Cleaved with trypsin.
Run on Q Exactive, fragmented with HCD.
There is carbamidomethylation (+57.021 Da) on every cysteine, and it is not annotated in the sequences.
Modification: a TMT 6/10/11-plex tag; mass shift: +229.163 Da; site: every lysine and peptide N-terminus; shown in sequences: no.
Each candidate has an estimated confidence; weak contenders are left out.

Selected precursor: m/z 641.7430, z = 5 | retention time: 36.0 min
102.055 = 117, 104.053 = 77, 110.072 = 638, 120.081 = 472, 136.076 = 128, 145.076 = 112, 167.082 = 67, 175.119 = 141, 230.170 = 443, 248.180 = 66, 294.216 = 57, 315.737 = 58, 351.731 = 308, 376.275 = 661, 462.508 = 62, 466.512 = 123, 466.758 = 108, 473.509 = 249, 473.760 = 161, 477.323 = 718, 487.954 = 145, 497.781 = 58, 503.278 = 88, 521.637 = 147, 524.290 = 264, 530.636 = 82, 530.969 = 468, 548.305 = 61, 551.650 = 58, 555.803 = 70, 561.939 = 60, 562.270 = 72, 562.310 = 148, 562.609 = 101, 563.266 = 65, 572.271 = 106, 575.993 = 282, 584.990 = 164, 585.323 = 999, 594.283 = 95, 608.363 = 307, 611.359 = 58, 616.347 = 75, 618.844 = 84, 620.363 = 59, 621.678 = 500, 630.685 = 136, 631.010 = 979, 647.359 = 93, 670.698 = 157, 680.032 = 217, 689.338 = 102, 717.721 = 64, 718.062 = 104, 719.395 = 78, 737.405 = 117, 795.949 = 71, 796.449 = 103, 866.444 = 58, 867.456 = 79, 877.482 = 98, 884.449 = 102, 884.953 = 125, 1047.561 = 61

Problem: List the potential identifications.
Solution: KSEEDGKEYHFISTEEMTK [0.99]

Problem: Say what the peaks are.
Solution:
mz,ion
585.323,b9^3+
631.010,b10^3+
477.323,y2
376.275,y1
110.072,immonium H
120.081,immonium F
530.969,b8^3+
230.170,cleaved tag
608.363,y3
524.290,b5^2+
680.032,b11^3+
487.954,b7^3+
136.076,immonium Y
102.055,immonium E
737.405,y4
718.062,b12^3+ isotope
796.449,b8^2+ isotope
877.482,b9^2+
719.395,y4-H2O
104.053,immonium M
795.949,b8^2+
717.721,b12^3+
866.444,y5
294.216,b1^2+

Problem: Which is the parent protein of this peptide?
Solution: 55 kDa erythrocyte membrane protein (Mpp1, P70290), residues 323 to 341.

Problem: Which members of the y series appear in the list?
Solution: y1, y2, y3, y4 and y5.

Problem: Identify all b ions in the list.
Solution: b1, b5, b7, b8, b9, b10, b11 and b12.

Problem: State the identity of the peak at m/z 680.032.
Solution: Ion b11^3+ is the peak at m/z 680.032: the first 11 residues (KSEEDGKEYHF), charge 3+.